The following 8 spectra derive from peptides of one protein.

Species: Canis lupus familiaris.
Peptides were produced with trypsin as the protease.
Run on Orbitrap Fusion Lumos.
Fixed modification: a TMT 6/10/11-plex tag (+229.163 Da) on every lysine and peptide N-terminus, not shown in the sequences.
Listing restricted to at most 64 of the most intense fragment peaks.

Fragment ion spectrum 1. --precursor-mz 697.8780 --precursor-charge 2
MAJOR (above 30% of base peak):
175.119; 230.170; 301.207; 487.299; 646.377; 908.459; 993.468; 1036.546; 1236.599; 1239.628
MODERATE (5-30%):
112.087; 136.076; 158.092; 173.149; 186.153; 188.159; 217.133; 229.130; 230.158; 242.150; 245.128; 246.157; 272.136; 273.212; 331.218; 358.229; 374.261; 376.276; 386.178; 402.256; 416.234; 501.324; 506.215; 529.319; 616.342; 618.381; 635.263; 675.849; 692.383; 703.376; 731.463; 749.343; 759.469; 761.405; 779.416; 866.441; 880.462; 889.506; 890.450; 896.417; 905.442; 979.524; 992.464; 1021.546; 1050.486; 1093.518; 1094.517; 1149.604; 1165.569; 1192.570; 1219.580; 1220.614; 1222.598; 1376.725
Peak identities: 112.087 imm(R-NH3) | 136.076 imm(Y) | 158.092 y1-NH3 | 175.119 y1 | 229.130 y2-NH3 | 230.170 intact tag | 242.150 int. LQ | 246.157 y2 | 331.218 a1 | 416.234 b2 | 487.299 y4 | 501.324 a3 | 529.319 b3 | 616.342 y5 | 692.383 b4 | 703.376 y6 | 761.405 b5-H2O | 779.416 b5 | 866.441 y7 | 880.462 a6 | 890.450 b6-H2O | 908.459 b6 | 979.524 y8 | 1021.546 b7 | 1036.546 y9 | 1149.604 b8
What it could be:
- EGLYSELQAR	0.99

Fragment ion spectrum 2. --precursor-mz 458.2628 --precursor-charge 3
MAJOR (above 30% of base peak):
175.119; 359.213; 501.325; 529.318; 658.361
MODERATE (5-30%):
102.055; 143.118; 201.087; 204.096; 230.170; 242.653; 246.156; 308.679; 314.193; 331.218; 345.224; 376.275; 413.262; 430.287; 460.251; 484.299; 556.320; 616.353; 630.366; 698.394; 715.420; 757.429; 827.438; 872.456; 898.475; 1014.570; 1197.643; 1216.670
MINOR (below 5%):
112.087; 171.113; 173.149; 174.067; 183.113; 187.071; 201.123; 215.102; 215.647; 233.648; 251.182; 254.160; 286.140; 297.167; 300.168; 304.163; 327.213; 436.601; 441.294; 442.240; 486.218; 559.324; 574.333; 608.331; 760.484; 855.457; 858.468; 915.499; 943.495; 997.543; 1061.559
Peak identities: 102.055 imm(E) | 112.087 imm(R-NH3) | 143.118 int. VA-CO | 171.113 int. VA | 175.119 y1 | 187.071 int. DA | 201.087 int. AE | 215.102 int. VD | 215.647 y3++ | 230.170 intact tag | 242.653 y4-NH3++ | 286.140 int. VDA | 300.168 y5-NH3++ | 308.679 y5++ | 314.193 y2-NH3 | 327.213 int. AVR | 331.218 y2 | 359.213 b1 | 413.262 y3-NH3 | 430.287 y3 | 442.240 int. DAVR | 484.299 y4-NH3 | 501.325 y4 | 529.318 b3 | 616.353 y5 | 630.366 a4 | 658.361 b4 | 698.394 y6-NH3 | 715.420 y6 | 757.429 b5 | 827.438 y7-NH3 | 872.456 b6 | 898.475 y8-NH3 | 915.499 y8 | 943.495 b7 | 997.543 y9-NH3 | 1014.570 y9
What it could be:
- EVAEVDAVRR	0.99

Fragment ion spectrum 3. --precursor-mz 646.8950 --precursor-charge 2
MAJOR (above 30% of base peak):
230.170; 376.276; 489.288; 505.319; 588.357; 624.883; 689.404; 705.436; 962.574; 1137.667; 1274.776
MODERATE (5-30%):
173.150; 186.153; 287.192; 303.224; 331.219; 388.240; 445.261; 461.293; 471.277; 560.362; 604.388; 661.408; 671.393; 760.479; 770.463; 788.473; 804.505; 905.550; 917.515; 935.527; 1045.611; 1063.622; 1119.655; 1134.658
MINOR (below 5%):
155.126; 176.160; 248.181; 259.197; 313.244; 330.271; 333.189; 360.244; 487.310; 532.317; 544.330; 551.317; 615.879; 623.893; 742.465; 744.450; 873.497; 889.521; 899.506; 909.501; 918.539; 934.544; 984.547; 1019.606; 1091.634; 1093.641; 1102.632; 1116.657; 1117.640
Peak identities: 230.170 intact tag | 303.224 a1 | 331.219 b1 | 360.244 a2 | 376.276 y1 | 388.240 b2 | 461.293 a3 | 471.277 b3-H2O | 487.310 y2-H2O | 489.288 b3 | 505.319 y2 | 560.362 a4 | 588.357 b4 | 604.388 y3 | 661.408 a5 | 671.393 b5-H2O | 689.404 b5 | 705.436 y4 | 760.479 a6 | 770.463 b6-H2O | 788.473 b6 | 804.505 y5 | 889.521 a7 | 899.506 b7-H2O | 905.550 y6 | 917.515 b7 | 962.574 y7
What it could be:
- TGTVTVEK	0.99

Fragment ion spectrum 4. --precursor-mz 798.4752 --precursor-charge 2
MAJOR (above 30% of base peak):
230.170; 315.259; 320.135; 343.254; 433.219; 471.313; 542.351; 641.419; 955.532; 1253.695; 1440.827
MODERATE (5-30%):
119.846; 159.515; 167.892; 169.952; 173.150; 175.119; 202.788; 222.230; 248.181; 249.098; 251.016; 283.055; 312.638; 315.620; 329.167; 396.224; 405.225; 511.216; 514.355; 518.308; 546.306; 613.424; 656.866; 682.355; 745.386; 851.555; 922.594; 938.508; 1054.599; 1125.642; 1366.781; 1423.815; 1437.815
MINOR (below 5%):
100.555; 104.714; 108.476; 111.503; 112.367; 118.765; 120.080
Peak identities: 175.119 y1 | 230.170 intact tag | 315.259 a1 | 329.167 y6-NH3++ | 343.254 b1 | 396.224 int. QAVP | 471.313 b2 | 514.355 a3 | 542.351 b3 | 613.424 a4 | 641.419 b4 | 851.555 b6 | 922.594 b7 | 938.508 y9-NH3 | 955.532 y9 | 1054.599 y10 | 1125.642 y11 | 1253.695 y12
What it could be:
- IQAVPLANSQAVR	0.99

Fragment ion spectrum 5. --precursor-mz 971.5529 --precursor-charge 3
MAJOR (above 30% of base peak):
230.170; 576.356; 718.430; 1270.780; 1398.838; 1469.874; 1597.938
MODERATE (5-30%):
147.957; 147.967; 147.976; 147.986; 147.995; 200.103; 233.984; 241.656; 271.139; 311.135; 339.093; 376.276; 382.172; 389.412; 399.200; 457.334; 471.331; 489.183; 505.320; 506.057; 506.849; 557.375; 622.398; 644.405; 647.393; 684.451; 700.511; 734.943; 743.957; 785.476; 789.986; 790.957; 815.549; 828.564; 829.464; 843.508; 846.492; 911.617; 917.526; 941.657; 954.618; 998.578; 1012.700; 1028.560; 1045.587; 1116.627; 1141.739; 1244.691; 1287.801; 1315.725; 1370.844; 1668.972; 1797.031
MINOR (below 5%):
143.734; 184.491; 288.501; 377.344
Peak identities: 200.103 int. QA | 230.170 intact tag | 271.139 int. AQA | 376.276 y1 | 399.200 int. QAQA | 471.331 b4++ | 505.320 y2 | 506.849 b5++ | 576.356 y3 | 647.393 y4 | 700.511 b2 | 718.430 y5 | 790.957 b10-NH3++ | 828.564 b3 | 829.464 y6-NH3 | 846.492 y6 | 917.526 y7 | 941.657 b4 | 998.578 b14++ | 1012.700 b5 | 1028.560 y8-NH3 | 1045.587 y8 | 1116.627 y9 | 1141.739 b6 | 1244.691 y10 | 1270.780 b7 | 1315.725 y11 | 1370.844 a8 | 1398.838 b8 | 1469.874 b9 | 1597.938 b10 | 1668.972 b11 | 1797.031 b12
What it could be:
- LKQLAEEQAQAQAQAQAAAEK	0.99

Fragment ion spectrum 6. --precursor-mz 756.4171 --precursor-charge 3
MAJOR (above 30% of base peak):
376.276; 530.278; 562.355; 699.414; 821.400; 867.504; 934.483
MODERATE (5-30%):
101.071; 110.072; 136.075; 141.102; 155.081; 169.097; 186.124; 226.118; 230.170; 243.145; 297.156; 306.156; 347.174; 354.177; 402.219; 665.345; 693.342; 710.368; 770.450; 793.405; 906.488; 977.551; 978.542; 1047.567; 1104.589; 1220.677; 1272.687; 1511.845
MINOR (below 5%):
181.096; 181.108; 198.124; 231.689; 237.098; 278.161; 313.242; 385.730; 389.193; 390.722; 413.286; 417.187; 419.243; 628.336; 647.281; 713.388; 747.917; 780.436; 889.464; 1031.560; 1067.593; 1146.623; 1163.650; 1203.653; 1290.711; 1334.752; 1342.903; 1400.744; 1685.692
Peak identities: 101.071 imm(Q) | 110.072 imm(H) | 136.075 imm(Y) | 141.102 int. PA-CO | 155.081 int. GP | 169.097 int. PA | 198.124 int. QP-CO | 226.118 int. QP | 230.170 intact tag | 297.156 int. PAQ | 306.156 int. PAH | 354.177 int. GPAQ | 376.276 y1 | 385.730 y4++ | 402.219 b2 | 530.278 b3 | 562.355 y2 | 665.345 a4 | 693.342 b4 | 699.414 y3 | 770.450 y4 | 793.405 a5 | 821.400 b5 | 867.504 y5 | 906.488 a6 | 934.483 b6 | 978.542 y6-NH3 | 1047.567 b7 | 1104.589 b8 | 1146.623 y8-NH3 | 1163.650 y8 | 1203.653 y9-NH3 | 1220.677 y9 | 1272.687 b10 | 1400.744 b11
What it could be:
- GDQYQLLGPAQPAHWK	0.99

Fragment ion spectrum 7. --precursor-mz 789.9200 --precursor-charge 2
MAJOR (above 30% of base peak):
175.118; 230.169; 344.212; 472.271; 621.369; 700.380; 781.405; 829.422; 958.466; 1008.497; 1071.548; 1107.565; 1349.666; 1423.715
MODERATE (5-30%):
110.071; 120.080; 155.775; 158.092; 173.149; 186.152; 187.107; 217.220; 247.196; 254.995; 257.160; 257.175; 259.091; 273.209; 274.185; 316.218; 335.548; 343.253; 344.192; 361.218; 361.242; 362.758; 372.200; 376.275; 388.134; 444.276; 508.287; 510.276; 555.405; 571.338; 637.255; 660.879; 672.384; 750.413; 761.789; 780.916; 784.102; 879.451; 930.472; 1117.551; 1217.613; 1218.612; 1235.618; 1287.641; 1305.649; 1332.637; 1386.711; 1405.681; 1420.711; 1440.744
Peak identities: 120.080 imm(F) | 158.092 y1-NH3 | 175.118 y1 | 187.107 int. SV | 230.169 intact tag | 257.160 y2-NH3 | 259.091 int. EE | 274.185 y2 | 316.218 a1 | 344.192 y3-NH3 | 344.212 b1 | 361.218 y3 | 388.134 int. EEE | 444.276 a2 | 472.271 b2 | 508.287 y4 | 571.338 b3 | 621.369 y5 | 672.384 a4 | 700.380 b4 | 750.413 y6 | 780.916 prec-H2O++ | 781.405 prec-NH3++ | 829.422 b5 | 879.451 y7 | 930.472 a6 | 958.466 b6 | 1008.497 y8 | 1071.548 b7 | 1107.565 y9 | 1217.613 y10-H2O | 1218.612 b8 | 1235.618 y10 | 1287.641 b9-H2O | 1305.649 b9 | 1386.711 b10-H2O
What it could be:
- NQVEEELFSVR	0.99

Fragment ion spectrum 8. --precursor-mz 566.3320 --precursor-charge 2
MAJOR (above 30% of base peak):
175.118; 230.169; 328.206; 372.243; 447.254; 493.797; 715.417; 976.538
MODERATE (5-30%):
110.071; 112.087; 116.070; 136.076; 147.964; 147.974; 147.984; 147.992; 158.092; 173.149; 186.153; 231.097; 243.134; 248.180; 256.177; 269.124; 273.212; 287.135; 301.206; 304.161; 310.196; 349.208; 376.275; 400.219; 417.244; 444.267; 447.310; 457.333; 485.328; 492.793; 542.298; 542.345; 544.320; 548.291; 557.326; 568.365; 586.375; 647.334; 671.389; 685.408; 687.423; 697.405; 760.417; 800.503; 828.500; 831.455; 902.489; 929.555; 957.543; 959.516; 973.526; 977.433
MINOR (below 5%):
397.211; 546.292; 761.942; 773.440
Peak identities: 112.087 imm(R-NH3) | 158.092 y1-NH3 | 175.118 y1 | 230.169 intact tag | 231.097 int. TE | 243.134 int. EL | 273.212 a1 | 287.135 y2-NH3 | 301.206 b1 | 304.161 y2 | 372.243 b2 | 400.219 y3-NH3 | 417.244 y3 | 457.333 a3 | 485.328 b3 | 546.292 y4 | 557.326 prec-H2O++ | 568.365 b4-H2O | 586.375 b4 | 647.334 y5 | 687.423 a5 | 697.405 b5-H2O | 715.417 b5 | 760.417 y6 | 800.503 a6 | 828.500 b6 | 831.455 y7 | 957.543 b7
What it could be:
- AAITELER	0.99

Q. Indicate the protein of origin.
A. Plectin (PLEC, A0A8I3N0L9).